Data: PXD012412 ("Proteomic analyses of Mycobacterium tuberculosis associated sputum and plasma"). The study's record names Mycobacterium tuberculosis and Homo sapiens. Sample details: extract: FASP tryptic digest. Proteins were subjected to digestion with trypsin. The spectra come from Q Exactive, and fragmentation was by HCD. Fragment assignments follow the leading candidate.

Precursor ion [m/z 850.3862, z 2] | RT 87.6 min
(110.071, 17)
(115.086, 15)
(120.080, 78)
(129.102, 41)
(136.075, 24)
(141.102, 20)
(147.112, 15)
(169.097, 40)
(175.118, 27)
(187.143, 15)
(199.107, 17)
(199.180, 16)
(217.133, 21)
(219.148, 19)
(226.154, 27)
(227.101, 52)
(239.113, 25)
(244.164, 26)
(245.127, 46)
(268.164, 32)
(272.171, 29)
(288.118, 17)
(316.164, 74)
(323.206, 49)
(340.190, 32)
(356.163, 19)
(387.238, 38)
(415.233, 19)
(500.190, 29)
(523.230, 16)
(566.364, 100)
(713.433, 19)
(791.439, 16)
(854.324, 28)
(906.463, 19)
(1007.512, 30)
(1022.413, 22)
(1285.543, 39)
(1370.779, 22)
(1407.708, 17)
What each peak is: 147.112 (y1 +K), 1285.543 (y11), 245.127 (b2 +FP), 316.164 (b3 +A), 415.233 (b4 +V), 129.102 (y1-H2O), 217.133 (a2), 387.238 (a4), 268.164 (internal PAV), 120.080 (immonium F), 136.075 (immonium Y)
Proposed peptide: FPAVPYSGWDFNDGK
Estimated probability: 65%